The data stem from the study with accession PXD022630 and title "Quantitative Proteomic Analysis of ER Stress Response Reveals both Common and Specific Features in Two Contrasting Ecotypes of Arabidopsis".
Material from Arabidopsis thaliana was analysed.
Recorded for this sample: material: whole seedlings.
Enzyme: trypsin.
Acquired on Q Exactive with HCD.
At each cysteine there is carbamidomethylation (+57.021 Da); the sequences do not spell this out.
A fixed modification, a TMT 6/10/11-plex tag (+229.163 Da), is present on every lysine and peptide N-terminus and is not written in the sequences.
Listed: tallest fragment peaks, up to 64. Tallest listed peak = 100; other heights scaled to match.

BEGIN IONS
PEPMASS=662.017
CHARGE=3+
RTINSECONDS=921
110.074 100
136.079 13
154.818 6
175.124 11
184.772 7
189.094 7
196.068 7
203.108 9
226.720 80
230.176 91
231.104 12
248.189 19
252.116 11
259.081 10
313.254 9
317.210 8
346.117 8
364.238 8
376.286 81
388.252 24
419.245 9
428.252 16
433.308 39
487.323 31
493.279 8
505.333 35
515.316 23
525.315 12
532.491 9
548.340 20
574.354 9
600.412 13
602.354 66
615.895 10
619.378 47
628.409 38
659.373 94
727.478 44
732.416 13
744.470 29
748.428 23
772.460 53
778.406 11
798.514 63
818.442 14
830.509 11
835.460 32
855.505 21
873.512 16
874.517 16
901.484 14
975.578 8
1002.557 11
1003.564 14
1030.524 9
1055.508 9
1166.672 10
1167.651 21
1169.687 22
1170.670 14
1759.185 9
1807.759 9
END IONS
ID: SAVDGLTEM[Oxidation]SENEK
How sure: 0.99
Modified residues: oxidation on M9; Monoisotopic mass: 1982.9872 Da
Fragment assignments: 230.18: intact tag, 317.21: b1+, 376.29: y1+, 388.25: b2+, 487.32: b3+, 505.33: y2+, 574.35: a4+, 602.35: b4+, 619.38: y3+, 659.37: b5+, 744.47: a6+, 748.43: y4+, 772.46: b6+, 818.44: y5-NH3+, 835.46: y5+, 855.51: b7-H2O+, 873.51: b7+, 874.52: b7+ isotope, 1002.56: b8+, 1003.56: b8+ isotope